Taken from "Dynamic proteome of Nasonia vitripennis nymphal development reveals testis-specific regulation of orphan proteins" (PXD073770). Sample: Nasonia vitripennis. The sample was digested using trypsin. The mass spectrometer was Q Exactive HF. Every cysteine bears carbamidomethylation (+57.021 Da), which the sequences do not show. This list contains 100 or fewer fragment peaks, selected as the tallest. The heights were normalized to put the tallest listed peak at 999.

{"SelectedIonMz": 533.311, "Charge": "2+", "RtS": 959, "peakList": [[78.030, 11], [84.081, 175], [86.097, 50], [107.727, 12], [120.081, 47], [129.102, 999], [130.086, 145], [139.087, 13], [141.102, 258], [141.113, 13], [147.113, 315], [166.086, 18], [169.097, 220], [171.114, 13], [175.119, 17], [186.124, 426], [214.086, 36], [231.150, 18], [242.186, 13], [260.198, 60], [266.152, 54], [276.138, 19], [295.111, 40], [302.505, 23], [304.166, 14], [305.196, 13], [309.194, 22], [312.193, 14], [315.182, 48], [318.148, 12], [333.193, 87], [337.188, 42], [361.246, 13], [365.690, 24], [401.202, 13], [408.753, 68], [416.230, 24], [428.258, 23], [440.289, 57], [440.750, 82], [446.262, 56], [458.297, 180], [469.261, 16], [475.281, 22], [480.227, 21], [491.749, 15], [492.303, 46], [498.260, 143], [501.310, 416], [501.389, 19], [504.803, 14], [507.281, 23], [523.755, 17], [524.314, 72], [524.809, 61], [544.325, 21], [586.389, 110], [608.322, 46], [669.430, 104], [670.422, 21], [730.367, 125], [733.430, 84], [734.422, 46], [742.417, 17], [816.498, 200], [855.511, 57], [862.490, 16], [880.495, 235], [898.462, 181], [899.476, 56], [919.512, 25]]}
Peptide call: GKFM[+15.9949]KPTLK, firm
Modifications: oxidation on M4; Molecular formula: C49H84N12O12S; Share of listed intensity explained: 73%; Bond coverage: 8 of 8; Measured neutral mass: 1064.607 Da; Order not fixed by the main ion series: none
Ion assignments:
84.081,imm. K-NH3
86.097,imm. L/I
120.081,imm. F
129.102,y1-H2O
130.086,y1-NH3
147.113,y1
169.097,b2-NH3
186.124,b2
242.186,y2-H2O
260.198,y2
305.196,a3
312.193,internal PTL
315.182,b3-H2O
333.193,b3
361.246,y3
408.753,y7-CH4SO²⁺
416.230,b4-CH4SO
440.289,y4-H2O
440.750,y7²⁺
458.297,y4
480.227,b4
501.310,precursor-CH4SO²⁺
504.803,y8²⁺
544.325,b5-CH4SO
586.389,y5
608.322,b5
669.430,y6-CH4SO
733.430,y6
816.498,y7-CH4SO
855.511,b8-CH4SO
862.490,y7-H2O
880.495,y7
919.512,b8
Likely co-fragmented peptide: APPAPAASDAAK (2+, m/z 533.78): b3 266.152, b4 337.188, y8 730.367, y10 898.462